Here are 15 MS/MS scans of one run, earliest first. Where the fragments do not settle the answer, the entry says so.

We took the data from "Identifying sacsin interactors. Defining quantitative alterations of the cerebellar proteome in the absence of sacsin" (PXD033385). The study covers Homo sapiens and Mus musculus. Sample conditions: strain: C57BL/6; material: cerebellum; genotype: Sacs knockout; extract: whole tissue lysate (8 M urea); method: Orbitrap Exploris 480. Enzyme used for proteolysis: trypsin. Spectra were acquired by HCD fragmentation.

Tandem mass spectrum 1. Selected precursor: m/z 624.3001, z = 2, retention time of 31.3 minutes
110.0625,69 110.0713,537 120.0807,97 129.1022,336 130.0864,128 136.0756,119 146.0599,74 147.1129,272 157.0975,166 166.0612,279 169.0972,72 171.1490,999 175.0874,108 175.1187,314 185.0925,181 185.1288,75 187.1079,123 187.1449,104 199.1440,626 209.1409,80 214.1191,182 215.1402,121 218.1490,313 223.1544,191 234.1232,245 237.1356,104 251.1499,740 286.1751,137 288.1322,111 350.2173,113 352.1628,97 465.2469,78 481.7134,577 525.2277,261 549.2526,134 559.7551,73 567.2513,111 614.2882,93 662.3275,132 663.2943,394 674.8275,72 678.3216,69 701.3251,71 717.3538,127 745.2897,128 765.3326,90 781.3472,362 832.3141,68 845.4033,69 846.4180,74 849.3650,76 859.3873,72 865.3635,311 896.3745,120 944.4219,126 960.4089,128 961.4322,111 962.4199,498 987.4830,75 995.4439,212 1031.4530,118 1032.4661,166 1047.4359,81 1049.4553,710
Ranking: {"VVSPW[Oxidation]NSEDAK": 0.70, "VVSP[Oxidation]WNSEDAK": 0.05}
Fragment ions (first sequence):
ion	m/z
a2	171.1490
y9	1049.4553
b2	199.1440
y8^2	481.7134
y8	962.4199
y6	663.2943
y1-18	129.1022
y2	218.1490
y7	865.3635
y1	147.1129
y9^2	525.2277
internal SP	185.0925
internal SP-28	157.0975
b3	286.1751
y5	549.2526
y1-17	130.0864
y8-18	944.4219
internal VS	187.1079
y9-18	1031.4530
internal VS-18	169.0972

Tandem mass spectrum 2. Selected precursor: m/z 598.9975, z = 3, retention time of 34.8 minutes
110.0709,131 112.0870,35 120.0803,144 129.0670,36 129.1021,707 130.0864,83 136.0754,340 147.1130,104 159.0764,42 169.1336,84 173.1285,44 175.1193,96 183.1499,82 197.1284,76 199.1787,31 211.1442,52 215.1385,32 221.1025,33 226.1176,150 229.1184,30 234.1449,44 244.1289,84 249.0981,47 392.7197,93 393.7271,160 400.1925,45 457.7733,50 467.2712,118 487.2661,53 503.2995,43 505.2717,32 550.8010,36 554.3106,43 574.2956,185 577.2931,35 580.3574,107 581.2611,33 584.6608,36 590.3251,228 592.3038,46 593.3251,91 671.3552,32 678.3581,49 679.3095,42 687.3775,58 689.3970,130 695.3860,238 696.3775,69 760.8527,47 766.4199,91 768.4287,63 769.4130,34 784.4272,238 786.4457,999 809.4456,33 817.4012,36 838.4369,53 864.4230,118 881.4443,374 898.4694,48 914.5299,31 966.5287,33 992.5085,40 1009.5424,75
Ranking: {"[Carbamyl]-RAPVIDADKPVSSQLR": 0.50}
Fragment ions:
ion	m/z
y7	786.4457
b8	881.4443
b6	695.3860
y5	590.3251
y7^2	393.7271
y6	689.3970
b8-17	864.4230
b4	467.2712
b5	580.3574
y1	175.1193
parent-17^3	593.3251
b7	766.4199
internal PV-28	169.1336
internal DK	244.1289
internal PV	197.1284
b9	1009.5424
y7-18	768.4287
y8^2	457.7733
b6-17	678.3581
y4	503.2995
b9-17	992.5085
y10^2	550.8010
immonium R-17	112.0870
y7-17	769.4130
b9^2	505.2717
y8	914.5299
internal ID	229.1184

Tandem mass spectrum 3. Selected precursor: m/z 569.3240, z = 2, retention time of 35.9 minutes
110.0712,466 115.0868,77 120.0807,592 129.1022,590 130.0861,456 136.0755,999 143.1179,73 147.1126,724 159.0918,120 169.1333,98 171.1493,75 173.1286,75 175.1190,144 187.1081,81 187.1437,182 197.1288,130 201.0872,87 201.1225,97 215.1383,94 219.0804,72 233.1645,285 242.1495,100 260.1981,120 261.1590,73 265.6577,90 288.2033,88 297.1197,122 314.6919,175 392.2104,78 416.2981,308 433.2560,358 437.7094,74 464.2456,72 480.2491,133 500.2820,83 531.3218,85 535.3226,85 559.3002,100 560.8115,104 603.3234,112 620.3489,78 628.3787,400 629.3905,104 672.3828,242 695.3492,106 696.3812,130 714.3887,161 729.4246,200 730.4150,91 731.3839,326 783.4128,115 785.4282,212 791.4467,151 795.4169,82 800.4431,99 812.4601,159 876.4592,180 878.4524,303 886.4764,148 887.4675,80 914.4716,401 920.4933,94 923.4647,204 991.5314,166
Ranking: {"[Glu->pyro-Glu]-ELLQHQFLK": 0.45}
Fragment ions:
ion	m/z
y1	147.1126
immonium F	120.0807
y1-18	129.1022
immonium H	110.0712
y1-17	130.0861
b6	731.3839
b7	878.4524
y5	672.3828
b8	991.5314
a2	197.1288
y2	260.1981
y6-17	783.4128
b5	603.3234
parent-17^2	560.8115
y6	800.4431
y4	535.3226
y6-17^2	392.2104

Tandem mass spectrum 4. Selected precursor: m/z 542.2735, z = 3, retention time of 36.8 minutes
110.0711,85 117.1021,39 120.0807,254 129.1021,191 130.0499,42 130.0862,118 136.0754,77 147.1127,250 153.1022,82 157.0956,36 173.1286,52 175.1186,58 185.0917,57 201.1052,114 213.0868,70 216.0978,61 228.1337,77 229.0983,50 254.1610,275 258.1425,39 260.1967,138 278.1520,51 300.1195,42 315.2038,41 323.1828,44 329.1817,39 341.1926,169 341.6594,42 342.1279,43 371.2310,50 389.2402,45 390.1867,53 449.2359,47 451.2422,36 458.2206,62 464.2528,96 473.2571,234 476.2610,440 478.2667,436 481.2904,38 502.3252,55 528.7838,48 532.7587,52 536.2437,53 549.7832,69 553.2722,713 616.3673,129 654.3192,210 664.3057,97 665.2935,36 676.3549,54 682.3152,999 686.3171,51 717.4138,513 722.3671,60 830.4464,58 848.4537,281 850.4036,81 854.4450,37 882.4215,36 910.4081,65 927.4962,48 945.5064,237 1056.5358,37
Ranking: none found

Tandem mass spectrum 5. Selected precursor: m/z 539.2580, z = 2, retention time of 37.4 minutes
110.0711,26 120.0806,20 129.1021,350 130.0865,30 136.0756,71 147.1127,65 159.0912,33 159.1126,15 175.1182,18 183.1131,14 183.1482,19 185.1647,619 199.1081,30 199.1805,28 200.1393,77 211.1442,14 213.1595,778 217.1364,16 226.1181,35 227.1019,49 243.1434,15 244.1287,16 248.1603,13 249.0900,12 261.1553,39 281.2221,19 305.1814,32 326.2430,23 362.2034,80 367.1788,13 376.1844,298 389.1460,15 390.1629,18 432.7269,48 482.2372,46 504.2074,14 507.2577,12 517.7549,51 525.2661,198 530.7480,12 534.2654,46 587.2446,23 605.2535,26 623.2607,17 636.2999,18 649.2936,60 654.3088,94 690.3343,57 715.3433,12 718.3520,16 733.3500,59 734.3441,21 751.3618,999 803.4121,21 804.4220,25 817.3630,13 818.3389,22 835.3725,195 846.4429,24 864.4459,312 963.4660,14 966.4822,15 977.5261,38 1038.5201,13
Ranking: {"[Carbamyl]-AKWDSWNK": 0.40}
Fragment ions:
ion	m/z
y1-18	129.1021
y6	835.3725
y1	147.1127
y5	649.2936
y7^2	482.2372
y4	534.2654
y2	261.1553
b2-17	226.1181
immonium W	159.0912
y1-17	130.0865
y6-17	818.3389
y2-17	244.1287
b2	243.1434
y7	963.4660
b6	817.3630
parent-17^2	530.7480

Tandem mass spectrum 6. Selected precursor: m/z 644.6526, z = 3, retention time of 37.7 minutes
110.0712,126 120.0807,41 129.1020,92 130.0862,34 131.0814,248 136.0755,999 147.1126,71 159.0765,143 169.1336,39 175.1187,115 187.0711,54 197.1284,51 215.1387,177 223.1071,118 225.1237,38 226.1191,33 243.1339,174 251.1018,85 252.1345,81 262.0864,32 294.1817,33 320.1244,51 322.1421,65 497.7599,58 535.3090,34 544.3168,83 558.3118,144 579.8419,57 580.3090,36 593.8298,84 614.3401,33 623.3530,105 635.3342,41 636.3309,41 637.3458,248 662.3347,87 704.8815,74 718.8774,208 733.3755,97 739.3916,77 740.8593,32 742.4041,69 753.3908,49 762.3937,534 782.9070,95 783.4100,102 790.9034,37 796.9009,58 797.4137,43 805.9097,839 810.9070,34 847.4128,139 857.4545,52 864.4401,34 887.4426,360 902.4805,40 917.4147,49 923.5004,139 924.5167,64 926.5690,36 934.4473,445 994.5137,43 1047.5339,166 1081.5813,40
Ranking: {"SAYSSYSAPVS[Formyl]SSLSVRR": 0.10, "SAYSSYSAPVSS[Formyl]SLSVRR": 0.10, "SAYSSYSAPVSSS[Formyl]LSVRR": 0.10, "SAYSSYSAPVSSSLS[Formyl]VRR": 0.10}
Fragment ions (first sequence):
ion	m/z
immonium Y	136.0755
y15^2	805.9097
y14^2	762.3937
y16^2	887.4426
y12^2	637.3458
a2	131.0814
y13^2	718.8774
y10^2	558.3118
b2	159.0765
internal YS-28	223.1071
y1	175.1187
internal YS	251.1018
y11^2	593.8298
b3	322.1421
y15-18^2	796.9009
internal PV	197.1284
y14-18^2	753.3908
internal PV-28	169.1336

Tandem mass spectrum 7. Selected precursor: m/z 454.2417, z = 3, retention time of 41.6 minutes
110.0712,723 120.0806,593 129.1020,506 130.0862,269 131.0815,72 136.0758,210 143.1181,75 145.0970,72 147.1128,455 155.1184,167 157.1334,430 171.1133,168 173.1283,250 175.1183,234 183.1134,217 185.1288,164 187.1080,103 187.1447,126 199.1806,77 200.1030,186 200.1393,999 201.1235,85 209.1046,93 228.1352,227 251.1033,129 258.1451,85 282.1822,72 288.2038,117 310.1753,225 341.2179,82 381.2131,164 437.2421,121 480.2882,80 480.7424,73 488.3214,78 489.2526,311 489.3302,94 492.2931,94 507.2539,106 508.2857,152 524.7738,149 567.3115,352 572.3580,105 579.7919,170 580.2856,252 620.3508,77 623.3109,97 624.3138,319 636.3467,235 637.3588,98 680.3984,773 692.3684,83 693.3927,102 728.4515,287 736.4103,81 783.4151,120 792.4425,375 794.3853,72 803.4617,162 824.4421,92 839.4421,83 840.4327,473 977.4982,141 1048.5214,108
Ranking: no confident match

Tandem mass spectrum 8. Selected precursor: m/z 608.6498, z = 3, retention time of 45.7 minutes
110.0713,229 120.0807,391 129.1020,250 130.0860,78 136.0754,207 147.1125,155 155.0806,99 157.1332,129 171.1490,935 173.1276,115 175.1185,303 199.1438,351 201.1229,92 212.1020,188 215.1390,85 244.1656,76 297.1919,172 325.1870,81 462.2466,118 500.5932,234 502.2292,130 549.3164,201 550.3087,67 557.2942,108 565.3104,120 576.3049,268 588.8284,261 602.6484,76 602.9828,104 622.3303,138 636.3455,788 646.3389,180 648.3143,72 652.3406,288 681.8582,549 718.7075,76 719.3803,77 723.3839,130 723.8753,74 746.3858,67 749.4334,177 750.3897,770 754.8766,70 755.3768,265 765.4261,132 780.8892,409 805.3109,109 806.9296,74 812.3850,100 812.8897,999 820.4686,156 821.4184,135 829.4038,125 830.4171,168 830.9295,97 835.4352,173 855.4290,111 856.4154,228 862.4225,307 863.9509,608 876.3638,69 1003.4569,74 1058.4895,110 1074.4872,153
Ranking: {"PGGLHADLLRGDSFVGGR": 0.90}
Fragment ions:
ion	m/z
y14^2	750.3897
y17^2	863.9509
y13^2	681.8582
immonium F	120.0807
y1	175.1185
y17^3	576.3049
y11^2	588.8284
immonium H	110.0713
b3	212.1020
y12^2	646.3389
y16^2	835.4352
a4	297.1919
y6	622.3303
b5	462.2466
y17-17^2	855.4290
y16^3	557.2942
parent-17^3	602.9828
b2	155.0806
b4	325.1870
parent-18^3	602.6484
y15^2	806.9296
b7	648.3143

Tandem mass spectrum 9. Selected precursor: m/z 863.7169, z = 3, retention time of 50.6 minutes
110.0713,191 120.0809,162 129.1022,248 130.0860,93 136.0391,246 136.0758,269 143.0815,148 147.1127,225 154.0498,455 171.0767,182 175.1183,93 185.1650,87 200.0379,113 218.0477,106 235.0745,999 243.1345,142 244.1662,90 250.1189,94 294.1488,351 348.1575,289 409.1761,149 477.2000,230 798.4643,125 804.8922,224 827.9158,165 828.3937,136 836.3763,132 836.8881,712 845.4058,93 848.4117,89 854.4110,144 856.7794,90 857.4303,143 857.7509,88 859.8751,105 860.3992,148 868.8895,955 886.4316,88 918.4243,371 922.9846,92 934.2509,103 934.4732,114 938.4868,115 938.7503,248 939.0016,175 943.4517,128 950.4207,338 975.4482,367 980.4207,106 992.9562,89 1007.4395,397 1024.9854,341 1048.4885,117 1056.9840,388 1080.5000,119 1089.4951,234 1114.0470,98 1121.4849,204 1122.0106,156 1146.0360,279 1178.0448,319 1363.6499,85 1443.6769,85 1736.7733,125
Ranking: {"SM[Oxidation]LEVNYPMENGIVRNW[Dioxidation]DDMK": 0.15, "SM[Oxidation]LEVNYPM[Dioxidation]ENGIVRNWDDMK": 0.10, "SM[Oxidation]LEVNYPMENGIVRNWDDM[Dioxidation]K": 0.05}
Fragment ions (first sequence):
ion	m/z
b2	235.0745
y14^2	868.8895
y16^2	1007.4395
y17^2	1056.9840
b8	950.4207
y19^2	1178.0448
b3	348.1575
immonium Y	136.0758
y1-18	129.1022
b4	477.2000
y1	147.1127
y18^2	1121.4849
b2-64	171.0767
y14	1736.7733
y14-18^2	859.8751
y1-17	130.0860
b8-64	886.4316

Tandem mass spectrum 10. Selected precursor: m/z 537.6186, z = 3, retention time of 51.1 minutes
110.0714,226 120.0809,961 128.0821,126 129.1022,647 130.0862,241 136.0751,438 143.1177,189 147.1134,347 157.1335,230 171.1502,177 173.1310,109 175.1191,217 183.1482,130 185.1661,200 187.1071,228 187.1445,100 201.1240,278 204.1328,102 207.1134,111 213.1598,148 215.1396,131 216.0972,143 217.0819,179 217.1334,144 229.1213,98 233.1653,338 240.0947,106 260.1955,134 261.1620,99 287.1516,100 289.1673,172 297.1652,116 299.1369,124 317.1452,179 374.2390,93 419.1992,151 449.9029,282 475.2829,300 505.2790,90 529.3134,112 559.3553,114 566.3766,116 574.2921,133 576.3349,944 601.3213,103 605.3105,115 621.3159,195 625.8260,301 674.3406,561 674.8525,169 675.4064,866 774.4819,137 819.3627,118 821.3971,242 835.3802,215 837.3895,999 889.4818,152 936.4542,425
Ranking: {"FRGP[Oxidation]FTDVVTTNLK": 0.35}
Fragment ions:
ion	m/z
b7	837.3895
immonium F	120.0809
y5	576.3349
y6	675.4064
y1-18	129.1022
b8	936.4542
y1	147.1134
y11^2	625.8260
y4	475.2829
internal VT	201.1240
y1-17	130.0862
b5	621.3159
internal TD	217.0819
internal TTN	317.1452
y8	889.4818
b7^2	419.1992
internal TN	216.0972
y7	774.4819
y2	260.1955
internal TTN-18	299.1369
b7-18	819.3627
b2-17	287.1516
y3	374.2390

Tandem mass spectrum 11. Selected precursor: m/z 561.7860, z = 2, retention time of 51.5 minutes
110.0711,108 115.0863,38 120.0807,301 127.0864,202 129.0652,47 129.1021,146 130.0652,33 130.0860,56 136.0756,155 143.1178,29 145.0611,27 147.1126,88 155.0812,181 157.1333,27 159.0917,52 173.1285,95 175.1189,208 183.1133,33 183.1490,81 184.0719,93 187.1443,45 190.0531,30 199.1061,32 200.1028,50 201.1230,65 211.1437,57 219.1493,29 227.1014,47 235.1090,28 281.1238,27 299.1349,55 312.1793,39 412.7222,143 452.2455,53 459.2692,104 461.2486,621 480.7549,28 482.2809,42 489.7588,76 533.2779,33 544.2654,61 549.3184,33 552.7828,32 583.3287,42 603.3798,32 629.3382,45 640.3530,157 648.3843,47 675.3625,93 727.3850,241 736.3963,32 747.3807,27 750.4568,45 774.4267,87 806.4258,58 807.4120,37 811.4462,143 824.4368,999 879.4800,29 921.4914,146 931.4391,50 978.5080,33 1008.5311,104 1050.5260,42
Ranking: {"GSGPPSGTGLHR": 0.99}
Fragment ions:
ion	m/z
y8	824.4368
y9^2	461.2486
y7	727.3850
y1	175.1189
internal GP-28	127.0864
internal GP	155.0812
y6	640.3530
y9	921.4914
y8^2	412.7222
immonium H	110.0711
b3-18	184.0719
y10^2	489.7588
y8-18	806.4258
b4	299.1349
y9-18^2	452.2455
y5	583.3287
y4	482.2809
y2	312.1793
y8-17	807.4120
y11^2	533.2779
y10	978.5080
parent-18^2	552.7828
y10-18^2	480.7549
b2	145.0611
b4-18	281.1238

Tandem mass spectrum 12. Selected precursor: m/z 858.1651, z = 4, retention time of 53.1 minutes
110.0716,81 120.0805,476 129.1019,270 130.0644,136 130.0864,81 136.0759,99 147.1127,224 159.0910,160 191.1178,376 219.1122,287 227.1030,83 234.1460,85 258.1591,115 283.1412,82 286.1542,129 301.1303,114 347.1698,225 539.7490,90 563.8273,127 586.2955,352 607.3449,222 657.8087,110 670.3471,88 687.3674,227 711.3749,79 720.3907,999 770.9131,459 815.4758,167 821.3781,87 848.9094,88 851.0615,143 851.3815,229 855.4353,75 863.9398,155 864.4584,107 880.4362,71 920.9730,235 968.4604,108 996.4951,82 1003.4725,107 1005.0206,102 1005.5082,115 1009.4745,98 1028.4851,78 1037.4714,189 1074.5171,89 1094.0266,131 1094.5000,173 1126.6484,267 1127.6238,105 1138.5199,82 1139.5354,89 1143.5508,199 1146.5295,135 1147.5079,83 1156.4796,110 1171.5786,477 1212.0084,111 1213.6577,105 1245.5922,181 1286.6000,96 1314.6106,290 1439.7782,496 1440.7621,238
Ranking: {"AFQFVETHGEVC[Carbamidomethyl]P[Oxidation]ANWTPESPTIKPSPTASK": 0.30, "AFQFVETHGEVC[Carbamidomethyl]PANW[Oxidation]TPESPTIKPSPTASK": 0.05}
Fragment ions (first sequence):
ion	m/z
y14^2	720.3907
y14	1439.7782
immonium F	120.0805
y15^2	770.9131
a2	191.1178
b2	219.1122
y1-18	129.1019
y11	1126.6484
y17^2	920.9730
y7	687.3674
b3	347.1698
y1	147.1127
y12^2	607.3449
b11	1245.5922
y8	815.4758
immonium W	159.0910
y16^2	863.9398
b10	1146.5295
y11^2	563.8273
internal NW	301.1303
y12	1213.6577
y7-17	670.3471
y2	234.1460
internal PE	227.1030
y1-17	130.0864
immonium H	110.0716
y14-18^2	711.3749
y28^3	1028.4851
y16-17^2	855.4353

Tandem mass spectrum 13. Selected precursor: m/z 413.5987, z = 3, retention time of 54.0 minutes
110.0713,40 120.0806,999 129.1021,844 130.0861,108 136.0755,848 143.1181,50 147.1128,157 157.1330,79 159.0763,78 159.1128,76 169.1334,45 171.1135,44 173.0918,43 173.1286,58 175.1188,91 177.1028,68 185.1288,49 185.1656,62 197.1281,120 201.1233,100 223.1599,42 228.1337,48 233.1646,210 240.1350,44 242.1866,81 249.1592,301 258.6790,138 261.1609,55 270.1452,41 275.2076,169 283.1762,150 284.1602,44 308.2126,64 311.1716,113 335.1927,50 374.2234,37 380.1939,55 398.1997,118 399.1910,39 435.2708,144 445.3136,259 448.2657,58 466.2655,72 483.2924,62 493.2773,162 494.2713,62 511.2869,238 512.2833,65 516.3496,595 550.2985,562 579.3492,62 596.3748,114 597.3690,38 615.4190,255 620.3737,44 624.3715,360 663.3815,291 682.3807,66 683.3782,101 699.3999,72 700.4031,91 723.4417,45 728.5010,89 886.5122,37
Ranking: {"NT[Dehydrated]ISLLVAGLKK": 0.50, "NTIS[Dehydrated]LLVAGLKK": 0.35}
Fragment ions (first sequence):
ion	m/z
y1-18	129.1021
y5	516.3496
b6	624.3715
y4	445.3136
y6	615.4190
b5	511.2869
y2	275.2076
b5-18	493.2773
y1	147.1128
a3	283.1762
y5^2	258.6790
b4	398.1997
a6	596.3748
b3	311.1716
y1-17	130.0861
y7	728.5010
y6^2	308.2126
a5	483.2924
b4-18	380.1939
internal VAG	228.1337
b7	723.4417
internal T[Dehydrated]IS	284.1602
y4^2	223.1599

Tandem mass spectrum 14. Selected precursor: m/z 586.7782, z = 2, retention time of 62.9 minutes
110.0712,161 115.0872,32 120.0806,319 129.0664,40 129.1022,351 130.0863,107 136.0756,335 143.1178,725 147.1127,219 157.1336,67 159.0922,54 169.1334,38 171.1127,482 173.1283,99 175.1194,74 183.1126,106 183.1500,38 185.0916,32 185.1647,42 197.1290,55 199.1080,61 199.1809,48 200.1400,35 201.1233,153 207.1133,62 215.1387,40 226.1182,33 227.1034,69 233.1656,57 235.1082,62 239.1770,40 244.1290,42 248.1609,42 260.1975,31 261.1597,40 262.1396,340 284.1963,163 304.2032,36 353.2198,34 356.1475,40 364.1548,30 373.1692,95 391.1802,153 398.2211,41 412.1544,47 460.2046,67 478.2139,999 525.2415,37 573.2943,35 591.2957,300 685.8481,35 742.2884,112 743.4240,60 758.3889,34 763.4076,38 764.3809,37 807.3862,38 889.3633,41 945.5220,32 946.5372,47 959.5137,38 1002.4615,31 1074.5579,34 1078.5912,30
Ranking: {"AVLFC[Trioxidation]LSEDK": 0.90}
Fragment ions:
ion	m/z
y4	478.2139
a2	143.1178
b2	171.1127
y1-18	129.1022
y2	262.1396
immonium F	120.0806
y5	591.2957
y1	147.1127
b3	284.1963
y3	391.1802
internal LS	201.1233
y6	742.2884
y1-17	130.0863
internal LS-18	183.1126
internal LS-28	173.1283
y3-18	373.1692
y4-18	460.2046
internal LF-28	233.1656
internal LFC[Trioxidation]	412.1544
y2-18	244.1290
y7	889.3633
internal LF	261.1597
y5-18	573.2943

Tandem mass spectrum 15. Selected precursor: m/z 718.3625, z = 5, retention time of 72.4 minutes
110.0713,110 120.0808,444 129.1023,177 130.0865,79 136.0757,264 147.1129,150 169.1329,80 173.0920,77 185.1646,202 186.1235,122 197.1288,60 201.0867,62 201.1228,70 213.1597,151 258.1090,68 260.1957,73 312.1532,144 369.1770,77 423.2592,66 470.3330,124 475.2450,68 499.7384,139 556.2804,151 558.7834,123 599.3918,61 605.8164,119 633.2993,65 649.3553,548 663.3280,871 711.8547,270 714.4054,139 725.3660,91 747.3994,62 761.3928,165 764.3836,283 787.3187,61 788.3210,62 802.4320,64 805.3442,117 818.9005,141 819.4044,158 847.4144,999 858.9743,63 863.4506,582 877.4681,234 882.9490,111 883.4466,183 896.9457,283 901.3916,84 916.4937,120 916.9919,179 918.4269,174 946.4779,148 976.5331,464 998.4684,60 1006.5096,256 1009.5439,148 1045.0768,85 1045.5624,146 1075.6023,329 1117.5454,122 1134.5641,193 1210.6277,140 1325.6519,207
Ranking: unidentified